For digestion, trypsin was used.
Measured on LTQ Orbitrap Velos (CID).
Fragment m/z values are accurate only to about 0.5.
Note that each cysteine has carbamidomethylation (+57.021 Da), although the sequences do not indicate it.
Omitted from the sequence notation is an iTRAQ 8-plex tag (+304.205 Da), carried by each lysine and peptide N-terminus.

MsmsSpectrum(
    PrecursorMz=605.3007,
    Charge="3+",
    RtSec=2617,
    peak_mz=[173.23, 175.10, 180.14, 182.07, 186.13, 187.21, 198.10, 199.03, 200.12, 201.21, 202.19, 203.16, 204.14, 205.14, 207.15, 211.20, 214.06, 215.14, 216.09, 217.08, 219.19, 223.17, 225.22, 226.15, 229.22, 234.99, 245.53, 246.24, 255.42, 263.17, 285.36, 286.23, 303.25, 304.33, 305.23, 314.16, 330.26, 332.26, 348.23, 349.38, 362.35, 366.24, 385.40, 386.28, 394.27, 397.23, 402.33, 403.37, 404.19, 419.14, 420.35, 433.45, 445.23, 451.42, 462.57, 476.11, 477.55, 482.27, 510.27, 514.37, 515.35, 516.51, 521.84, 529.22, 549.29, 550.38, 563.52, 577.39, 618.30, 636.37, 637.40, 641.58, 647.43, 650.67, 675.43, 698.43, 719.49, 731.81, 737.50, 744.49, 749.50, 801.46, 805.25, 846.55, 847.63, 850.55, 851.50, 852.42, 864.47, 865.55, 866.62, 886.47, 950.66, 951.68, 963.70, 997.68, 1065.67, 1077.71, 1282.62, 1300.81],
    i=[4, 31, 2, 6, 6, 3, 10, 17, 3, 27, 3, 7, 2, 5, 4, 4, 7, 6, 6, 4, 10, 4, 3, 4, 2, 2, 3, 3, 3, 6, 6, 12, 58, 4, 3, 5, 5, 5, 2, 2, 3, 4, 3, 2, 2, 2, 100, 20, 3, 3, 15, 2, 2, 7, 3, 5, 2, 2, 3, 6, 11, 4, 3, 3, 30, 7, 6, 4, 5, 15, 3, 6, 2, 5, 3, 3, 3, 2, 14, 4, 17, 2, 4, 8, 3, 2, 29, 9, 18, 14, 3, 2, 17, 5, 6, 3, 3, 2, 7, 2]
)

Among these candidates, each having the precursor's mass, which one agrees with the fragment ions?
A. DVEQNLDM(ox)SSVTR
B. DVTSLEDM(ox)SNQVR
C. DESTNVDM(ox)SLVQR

C (DESTNVDM(ox)SLVQR). How many b and y ions does each candidate match? 5 for A, 7 for B and 17 for C.

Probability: 0.99
Peaks accounted for:
y1: 175.10
y2: 303.25
y3: 402.33
y4: 515.35
y6: 749.50
y7: 864.47
y9: 1077.71
b1: 420.35
b2: 549.29
b3: 636.37
b4: 737.50
b5: 851.50
b6: 950.66
b7: 1065.67
y2-17: 286.23
y7-18: 846.55
y3+i: 403.37
y4+i: 516.51
b2+i: 550.38
b3+i: 637.40
y7-18+i: 847.63
b5+i: 852.42
b6+i: 951.68